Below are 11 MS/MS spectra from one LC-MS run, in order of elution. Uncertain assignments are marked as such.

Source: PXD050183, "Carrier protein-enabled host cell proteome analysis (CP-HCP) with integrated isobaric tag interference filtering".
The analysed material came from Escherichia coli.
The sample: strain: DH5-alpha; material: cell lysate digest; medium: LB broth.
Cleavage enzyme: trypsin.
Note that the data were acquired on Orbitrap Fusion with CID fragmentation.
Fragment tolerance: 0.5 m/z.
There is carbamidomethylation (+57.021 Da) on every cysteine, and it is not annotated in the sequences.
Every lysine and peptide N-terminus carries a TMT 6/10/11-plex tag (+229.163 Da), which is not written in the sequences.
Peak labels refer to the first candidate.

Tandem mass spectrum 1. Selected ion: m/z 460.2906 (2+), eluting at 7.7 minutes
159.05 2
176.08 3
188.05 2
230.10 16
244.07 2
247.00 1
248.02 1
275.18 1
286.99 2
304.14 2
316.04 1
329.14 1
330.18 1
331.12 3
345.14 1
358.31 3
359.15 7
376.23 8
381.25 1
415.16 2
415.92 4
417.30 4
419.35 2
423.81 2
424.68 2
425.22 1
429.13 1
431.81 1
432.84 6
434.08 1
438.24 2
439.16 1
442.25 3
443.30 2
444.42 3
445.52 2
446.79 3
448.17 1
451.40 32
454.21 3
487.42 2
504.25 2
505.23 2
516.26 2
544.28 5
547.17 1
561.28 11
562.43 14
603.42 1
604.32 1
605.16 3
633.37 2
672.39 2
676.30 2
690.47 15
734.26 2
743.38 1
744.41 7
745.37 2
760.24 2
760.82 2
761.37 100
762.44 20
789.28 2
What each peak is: none
Interpretation: unidentified

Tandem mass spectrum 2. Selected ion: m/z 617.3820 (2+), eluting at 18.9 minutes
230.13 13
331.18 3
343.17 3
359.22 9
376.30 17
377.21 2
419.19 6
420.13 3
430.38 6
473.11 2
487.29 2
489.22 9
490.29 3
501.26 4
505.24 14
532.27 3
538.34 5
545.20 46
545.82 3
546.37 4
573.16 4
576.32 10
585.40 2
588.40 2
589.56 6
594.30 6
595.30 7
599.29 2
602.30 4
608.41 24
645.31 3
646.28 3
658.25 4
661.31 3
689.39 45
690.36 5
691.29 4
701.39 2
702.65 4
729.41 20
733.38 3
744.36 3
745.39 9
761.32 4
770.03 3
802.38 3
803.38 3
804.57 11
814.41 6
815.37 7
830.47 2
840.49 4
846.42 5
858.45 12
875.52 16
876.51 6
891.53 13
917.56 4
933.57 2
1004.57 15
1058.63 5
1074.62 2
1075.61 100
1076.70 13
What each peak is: 376.30 = y1 | 489.22 = y2 | 576.32 = y3 | 689.39 = y4 | 804.57 = y5 | 875.52 = y6 | 359.22 = b1 | 545.20 = b3 | 658.25 = b4 | 745.39 = b5 | 858.45 = b6 | 840.49 = b6-H2O | 331.18 = a1 | 830.47 = a6 | 608.41 = precursor-H2O²⁺ | 377.21 = y1+i | 490.29 = y2+i | 690.36 = y4+i | 876.51 = y6+i
Interpretation: EADLSLK
Confidence in the match: 0.90
Not ruled out: none in contention
Modified residues: only the fixed ones; Share of listed intensity explained: 42%; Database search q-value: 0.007; From protein: Phenylalanine--tRNA ligase beta subunit (pheT, Q8XE32); Order not fixed by the main ion series: none

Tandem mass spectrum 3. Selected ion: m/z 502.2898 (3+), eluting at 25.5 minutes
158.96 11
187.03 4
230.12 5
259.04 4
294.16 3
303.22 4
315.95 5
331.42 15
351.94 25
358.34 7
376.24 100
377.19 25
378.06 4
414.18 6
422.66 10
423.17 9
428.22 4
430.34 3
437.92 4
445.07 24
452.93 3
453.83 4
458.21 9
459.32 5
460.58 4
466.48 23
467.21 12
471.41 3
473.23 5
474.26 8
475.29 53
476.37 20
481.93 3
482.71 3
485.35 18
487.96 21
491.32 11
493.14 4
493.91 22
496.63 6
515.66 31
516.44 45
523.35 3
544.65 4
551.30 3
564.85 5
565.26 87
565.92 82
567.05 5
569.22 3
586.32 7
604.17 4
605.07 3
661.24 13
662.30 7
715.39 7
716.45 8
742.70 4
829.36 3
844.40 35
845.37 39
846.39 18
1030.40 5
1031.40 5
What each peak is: 376.24 = y1 | 475.29 = y2 | 661.24 = y3 | 331.42 = y3²⁺ | 458.21 = b2 | 586.32 = b3 | 715.39 = b4 | 844.40 = b5 | 422.66 = b5²⁺ | 1030.40 = b6 | 515.66 = b6²⁺ | 565.26 = b7²⁺ | 158.96 = imm(W) | 377.19 = y1+i | 476.37 = y2+i | 662.30 = y3+i
Interpretation: DIQEEWVK
Confidence in the match: 0.90
Not ruled out: none in contention
Modified residues: only the fixed ones; Share of listed intensity explained: 46%; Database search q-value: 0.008; From protein: 4-hydroxy-3-methylbut-2-enyl diphosphate reductase (ispH, P62625); Order not fixed by the main ion series: D1-I2

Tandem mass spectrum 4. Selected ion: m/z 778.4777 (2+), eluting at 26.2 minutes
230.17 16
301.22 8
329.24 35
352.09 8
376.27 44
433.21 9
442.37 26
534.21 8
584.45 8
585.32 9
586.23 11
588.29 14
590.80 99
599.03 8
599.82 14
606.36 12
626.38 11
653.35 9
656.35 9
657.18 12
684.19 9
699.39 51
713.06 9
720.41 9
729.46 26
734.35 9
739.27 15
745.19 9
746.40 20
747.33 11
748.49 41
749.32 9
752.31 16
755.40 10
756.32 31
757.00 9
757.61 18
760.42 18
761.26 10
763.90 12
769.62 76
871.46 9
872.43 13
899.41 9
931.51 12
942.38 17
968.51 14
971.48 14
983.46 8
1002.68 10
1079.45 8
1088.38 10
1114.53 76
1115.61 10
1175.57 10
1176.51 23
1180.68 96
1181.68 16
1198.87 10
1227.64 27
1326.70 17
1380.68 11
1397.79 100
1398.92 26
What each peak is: 376.27 = y1 | 588.29 = y3 | 1114.53 = y7 | 1227.64 = y8 | 329.24 = b1 | 442.37 = b2 | 626.38 = b4 | 968.51 = b6 | 1180.68 = b8 | 590.80 = b8²⁺ | 301.22 = a1 | 769.62 = precursor-H2O²⁺ | 1115.61 = y7+i | 1181.68 = b8+i
Interpretation: VLPSWRPDK
Confidence in the match: 0.55
Not ruled out: none in contention

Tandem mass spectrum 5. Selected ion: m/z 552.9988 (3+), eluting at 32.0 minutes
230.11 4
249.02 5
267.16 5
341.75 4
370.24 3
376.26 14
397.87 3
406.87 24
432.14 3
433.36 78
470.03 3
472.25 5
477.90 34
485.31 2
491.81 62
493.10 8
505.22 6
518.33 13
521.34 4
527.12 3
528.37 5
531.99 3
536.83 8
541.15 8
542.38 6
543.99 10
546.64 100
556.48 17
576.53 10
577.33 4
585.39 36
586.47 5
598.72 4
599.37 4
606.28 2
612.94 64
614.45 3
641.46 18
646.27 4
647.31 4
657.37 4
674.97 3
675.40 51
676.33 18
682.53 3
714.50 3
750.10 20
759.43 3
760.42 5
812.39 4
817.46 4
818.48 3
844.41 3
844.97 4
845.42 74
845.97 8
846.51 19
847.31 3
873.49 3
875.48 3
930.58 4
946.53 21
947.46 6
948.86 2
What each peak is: none
Interpretation: not identified

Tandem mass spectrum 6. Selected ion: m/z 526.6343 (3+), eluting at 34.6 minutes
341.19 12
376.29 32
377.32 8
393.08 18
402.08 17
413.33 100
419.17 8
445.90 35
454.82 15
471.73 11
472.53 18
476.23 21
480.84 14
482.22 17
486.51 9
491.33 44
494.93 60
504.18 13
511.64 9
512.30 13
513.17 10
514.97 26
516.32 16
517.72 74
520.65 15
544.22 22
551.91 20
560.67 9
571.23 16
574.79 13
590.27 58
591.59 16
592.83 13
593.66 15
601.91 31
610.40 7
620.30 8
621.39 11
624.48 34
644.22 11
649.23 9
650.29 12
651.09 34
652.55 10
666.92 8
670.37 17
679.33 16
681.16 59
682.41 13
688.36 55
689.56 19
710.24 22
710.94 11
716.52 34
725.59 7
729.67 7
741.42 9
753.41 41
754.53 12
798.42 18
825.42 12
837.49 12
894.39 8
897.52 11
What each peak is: none
Interpretation: unassigned

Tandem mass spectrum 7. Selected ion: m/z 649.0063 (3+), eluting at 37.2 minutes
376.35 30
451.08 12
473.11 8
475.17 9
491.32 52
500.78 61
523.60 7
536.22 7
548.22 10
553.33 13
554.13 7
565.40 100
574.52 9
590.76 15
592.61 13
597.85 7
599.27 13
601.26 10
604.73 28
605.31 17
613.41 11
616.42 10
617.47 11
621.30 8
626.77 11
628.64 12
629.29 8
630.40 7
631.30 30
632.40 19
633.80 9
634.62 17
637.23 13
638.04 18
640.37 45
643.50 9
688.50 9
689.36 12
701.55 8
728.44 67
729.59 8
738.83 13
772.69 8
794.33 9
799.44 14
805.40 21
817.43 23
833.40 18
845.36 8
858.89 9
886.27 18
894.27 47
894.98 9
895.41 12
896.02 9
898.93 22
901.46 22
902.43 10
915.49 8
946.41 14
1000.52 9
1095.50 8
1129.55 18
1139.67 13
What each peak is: none
Interpretation: not identified

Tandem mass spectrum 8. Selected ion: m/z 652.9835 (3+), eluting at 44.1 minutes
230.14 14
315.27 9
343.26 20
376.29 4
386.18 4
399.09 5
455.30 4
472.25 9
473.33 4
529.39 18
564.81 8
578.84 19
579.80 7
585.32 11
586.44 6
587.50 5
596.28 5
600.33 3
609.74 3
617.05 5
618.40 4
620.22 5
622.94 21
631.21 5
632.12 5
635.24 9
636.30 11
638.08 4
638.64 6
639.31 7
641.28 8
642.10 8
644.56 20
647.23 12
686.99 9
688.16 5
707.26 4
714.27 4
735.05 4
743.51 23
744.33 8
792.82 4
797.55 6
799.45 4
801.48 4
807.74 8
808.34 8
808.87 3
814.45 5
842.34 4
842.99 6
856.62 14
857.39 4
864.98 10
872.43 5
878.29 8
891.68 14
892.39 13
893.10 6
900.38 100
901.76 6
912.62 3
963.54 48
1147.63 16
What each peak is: 564.81 = y9²⁺ | 808.34 = y14²⁺ | 343.26 = b1 | 735.05 = b11²⁺ | 856.62 = b13²⁺ | 892.39 = b14²⁺ | 472.25 = y4-NH3 | 315.27 = a1 or b4²⁺ | 647.23 = precursor-H2O³⁺ | 473.33 = y4-NH3+i
Interpretation: INGDSLTQYCSENAR
Confidence in the match: 0.40
Not ruled out: none in contention

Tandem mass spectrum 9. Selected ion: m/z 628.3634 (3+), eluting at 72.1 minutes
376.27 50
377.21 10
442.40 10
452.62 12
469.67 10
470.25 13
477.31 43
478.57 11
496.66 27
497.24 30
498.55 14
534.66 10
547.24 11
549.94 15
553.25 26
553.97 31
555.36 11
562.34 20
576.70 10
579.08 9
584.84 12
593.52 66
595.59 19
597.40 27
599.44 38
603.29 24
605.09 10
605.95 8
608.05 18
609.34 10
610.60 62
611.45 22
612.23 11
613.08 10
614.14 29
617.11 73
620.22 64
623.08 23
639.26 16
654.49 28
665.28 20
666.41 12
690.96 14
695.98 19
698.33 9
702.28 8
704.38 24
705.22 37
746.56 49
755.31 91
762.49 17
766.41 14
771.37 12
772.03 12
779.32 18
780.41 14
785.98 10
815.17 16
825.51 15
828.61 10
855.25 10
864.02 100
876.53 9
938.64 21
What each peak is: none
Interpretation: unknown

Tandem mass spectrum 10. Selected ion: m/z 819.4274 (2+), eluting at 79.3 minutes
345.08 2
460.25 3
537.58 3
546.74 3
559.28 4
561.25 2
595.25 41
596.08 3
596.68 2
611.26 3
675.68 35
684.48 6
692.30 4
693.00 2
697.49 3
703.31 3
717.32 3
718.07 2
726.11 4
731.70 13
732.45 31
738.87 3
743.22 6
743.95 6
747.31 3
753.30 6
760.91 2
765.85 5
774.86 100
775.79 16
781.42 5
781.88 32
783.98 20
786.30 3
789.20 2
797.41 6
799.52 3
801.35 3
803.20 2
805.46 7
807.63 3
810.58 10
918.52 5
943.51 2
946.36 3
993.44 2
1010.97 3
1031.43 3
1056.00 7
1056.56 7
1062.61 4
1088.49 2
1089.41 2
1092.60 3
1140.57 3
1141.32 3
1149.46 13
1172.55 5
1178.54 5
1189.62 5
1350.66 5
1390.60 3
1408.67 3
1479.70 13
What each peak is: 946.36 = y8 | 1178.54 = y10 | 460.25 = b2 | 561.25 = b3 | 692.30 = b4 | 805.46 = b5 | 918.52 = b6 | 1189.62 = b8 | 595.25 = b8²⁺ | 774.86 = b11²⁺ | 703.31 = y6-NH3 | 1056.56 = b7-H2O | 1172.55 = b8-NH3 | 810.58 = precursor-H2O²⁺
Interpretation: TETMILRDPFDA
Confidence in the match: 0.95
Not ruled out: none in contention
Modified residues: only the fixed ones; Share of listed intensity explained: 39%; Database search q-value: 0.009; From protein: Adenylosuccinate synthetase (purA, P0A7D6); Order not fixed by the main ion series: T1-E2, R7-D8, P9-D11

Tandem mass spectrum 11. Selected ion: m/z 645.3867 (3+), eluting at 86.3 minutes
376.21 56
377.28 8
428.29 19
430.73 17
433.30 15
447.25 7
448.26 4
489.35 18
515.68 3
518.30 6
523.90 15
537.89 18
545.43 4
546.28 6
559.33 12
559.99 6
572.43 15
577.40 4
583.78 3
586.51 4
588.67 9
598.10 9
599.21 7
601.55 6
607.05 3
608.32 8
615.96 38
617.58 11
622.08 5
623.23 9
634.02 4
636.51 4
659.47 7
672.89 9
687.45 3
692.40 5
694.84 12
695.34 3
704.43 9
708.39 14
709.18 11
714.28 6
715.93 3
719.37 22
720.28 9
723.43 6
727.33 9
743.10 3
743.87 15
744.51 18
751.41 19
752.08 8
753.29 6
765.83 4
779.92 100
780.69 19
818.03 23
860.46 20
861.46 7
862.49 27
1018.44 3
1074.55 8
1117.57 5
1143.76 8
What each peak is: 376.21 = y1 | 489.35 = y2 | 617.58 = y3 | 704.43 = y4 | 608.32 = y9²⁺ | 719.37 = b4 | 1018.44 = b7 | 1117.57 = b8 | 559.33 = b8²⁺ | 615.96 = b9²⁺ | 659.47 = b10²⁺ | 723.43 = b11²⁺ | 779.92 = b12²⁺ | 687.45 = y4-NH3 | 377.28 = y1+i | 720.28 = b4+i
Interpretation: YNLVPSDVISQIK
Confidence in the match: 0.99
Not ruled out: none in contention
Modified residues: only the fixed ones; Share of listed intensity explained: 41%; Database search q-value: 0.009; From protein: Multidrug resistance protein MdtF (mdtF, Q8X3J5); Order not fixed by the main ion series: Y1-V4, P5-D7